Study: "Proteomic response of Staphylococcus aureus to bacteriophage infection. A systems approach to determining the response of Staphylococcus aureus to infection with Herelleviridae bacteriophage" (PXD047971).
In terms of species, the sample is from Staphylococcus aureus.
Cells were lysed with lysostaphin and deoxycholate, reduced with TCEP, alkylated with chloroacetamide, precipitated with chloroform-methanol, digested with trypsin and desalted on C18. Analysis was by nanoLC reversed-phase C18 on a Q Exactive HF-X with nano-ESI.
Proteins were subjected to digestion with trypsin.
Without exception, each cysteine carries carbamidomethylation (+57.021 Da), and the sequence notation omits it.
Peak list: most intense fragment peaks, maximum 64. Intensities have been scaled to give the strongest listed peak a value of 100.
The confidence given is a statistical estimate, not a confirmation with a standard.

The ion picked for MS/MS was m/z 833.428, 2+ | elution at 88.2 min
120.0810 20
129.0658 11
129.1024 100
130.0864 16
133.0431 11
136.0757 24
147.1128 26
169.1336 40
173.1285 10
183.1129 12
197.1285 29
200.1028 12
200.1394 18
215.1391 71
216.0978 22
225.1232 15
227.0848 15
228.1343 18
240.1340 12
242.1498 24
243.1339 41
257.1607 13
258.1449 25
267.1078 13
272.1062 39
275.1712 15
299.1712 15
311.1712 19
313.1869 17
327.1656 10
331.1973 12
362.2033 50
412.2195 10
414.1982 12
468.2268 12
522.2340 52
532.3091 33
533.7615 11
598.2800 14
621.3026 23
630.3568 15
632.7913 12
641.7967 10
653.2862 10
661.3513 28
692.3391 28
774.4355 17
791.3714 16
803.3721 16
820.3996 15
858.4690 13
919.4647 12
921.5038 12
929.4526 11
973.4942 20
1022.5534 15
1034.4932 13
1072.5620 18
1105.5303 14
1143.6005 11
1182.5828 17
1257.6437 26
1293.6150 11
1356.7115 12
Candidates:
1) EIIQCTFIEGLSQK: very strong
PTMs: only the fixed ones
Calculated monoisotopic mass: 1664.8444 Da
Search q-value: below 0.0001
Observed mass: 1664.841 Da
Order taken from the database: E1-I2, I3-Q4, G10-L11
Peaks accounted for: 120.0810 -> immonium F, 129.1024 -> y1-H2O, 130.0864 -> y1-NH3, 133.0431 -> immonium C(cam), 147.1128 -> y1, 215.1391 -> a2, 225.1232 -> b2-H2O, 243.1339 -> b2, 257.1607 -> y2-H2O, 258.1449 -> y2-NH3, 275.1712 -> y2, 362.2033 -> y3, 522.2340 -> int. CTFI, 532.3091 -> y5, 661.3513 -> y6, 774.4355 -> y7, 921.5038 -> y8, 1022.5534 -> y9, 1182.5828 -> y10, 1293.6150 -> y11-NH3